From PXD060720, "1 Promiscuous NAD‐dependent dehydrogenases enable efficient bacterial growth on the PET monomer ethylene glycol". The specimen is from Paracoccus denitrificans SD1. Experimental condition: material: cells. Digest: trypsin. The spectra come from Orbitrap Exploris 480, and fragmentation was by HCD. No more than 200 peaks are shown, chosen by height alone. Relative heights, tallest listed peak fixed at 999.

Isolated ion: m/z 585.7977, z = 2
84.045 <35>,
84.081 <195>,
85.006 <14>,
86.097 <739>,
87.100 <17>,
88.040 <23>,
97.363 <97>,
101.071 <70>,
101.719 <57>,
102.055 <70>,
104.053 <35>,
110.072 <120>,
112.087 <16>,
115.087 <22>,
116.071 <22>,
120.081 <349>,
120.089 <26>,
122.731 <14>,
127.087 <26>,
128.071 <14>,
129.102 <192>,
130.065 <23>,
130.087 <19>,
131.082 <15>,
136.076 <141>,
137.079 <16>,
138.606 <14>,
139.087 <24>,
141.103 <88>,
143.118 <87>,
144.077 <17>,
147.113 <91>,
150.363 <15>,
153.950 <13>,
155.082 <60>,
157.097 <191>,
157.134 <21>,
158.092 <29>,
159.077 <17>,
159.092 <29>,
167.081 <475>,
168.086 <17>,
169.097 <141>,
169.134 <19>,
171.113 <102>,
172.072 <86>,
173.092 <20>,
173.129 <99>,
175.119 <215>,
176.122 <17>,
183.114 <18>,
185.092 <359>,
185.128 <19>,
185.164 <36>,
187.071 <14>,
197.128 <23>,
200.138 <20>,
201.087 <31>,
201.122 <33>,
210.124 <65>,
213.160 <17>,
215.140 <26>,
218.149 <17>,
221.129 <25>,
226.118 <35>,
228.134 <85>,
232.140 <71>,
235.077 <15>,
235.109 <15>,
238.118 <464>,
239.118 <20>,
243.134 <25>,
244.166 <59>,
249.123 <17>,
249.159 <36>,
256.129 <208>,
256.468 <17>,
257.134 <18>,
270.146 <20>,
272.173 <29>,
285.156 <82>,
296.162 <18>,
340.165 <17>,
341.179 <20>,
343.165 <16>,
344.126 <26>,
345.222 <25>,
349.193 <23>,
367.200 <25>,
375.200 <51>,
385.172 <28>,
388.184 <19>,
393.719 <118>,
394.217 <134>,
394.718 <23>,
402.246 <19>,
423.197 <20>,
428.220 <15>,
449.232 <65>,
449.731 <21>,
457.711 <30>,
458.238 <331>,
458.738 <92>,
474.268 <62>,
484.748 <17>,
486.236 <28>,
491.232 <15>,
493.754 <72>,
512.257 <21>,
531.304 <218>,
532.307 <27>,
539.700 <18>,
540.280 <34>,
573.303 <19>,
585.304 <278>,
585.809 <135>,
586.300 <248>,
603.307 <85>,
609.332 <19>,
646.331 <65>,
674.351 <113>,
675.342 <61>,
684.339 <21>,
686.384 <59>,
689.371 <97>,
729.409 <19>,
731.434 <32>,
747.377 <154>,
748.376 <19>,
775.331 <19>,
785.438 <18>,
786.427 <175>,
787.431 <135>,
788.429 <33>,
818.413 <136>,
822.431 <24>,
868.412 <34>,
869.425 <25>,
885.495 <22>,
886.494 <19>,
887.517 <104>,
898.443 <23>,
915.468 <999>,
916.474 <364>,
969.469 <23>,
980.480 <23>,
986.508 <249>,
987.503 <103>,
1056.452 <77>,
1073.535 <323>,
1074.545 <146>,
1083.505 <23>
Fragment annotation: 175.119 y1; 232.140 y2; 345.222 y3; 531.304 y4; 646.331 y5; 747.377 y6; 818.413 y7; 915.468 y8; 458.238 y8 2+; 986.508 y9; 493.754 y9 2+; 1073.535 y10; 185.092 b2; 256.129 b3; 158.092 y1-NH3; 898.443 y8-NH3; 449.232 y8-H2O 2+; 484.748 y9-H2O 2+; 167.081 b2-H2O; 238.118 b3-H2O; 157.097 a2; 228.134 a3; 131.082 internal SA-CO; 141.103 internal AP-CO; 143.118 internal LG-CO; 155.082 internal AT-H2O; 159.077 internal SA; 169.097 internal AP; 171.113 internal LG; 173.092 internal AT; 270.146 internal PAT; 341.179 internal APAT; 385.172 internal PATD; 684.339 internal PATDWL; 86.097 immonium L/I; 88.040 immonium D; 112.087 immonium R-NH3; 159.092 immonium W; 87.100 immonium L/I isotope; 168.086 b2-H2O isotope; 176.122 y1 isotope; 257.134 b3 isotope; 449.731 y8-H2O 2+ isotope; 458.738 y8 2+ isotope; 532.307 y4 isotope; 748.376 y6 isotope; 916.474 y8 isotope; 987.503 y9 isotope; 1074.545 y10 isotope
Putative peptide: PSAPATDWLGR (0.99)
Modified residues: none; Calculated mass: 1169.5829 Da; Explained intensity: 57%; Cleavages seen: 10 of 10; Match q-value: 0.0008; From protein: Putative transcriptional regulator, MerR family (Pden_1864, A1B367); Taxon: Paracoccus denitrificans; Neutral mass: 1169.581 Da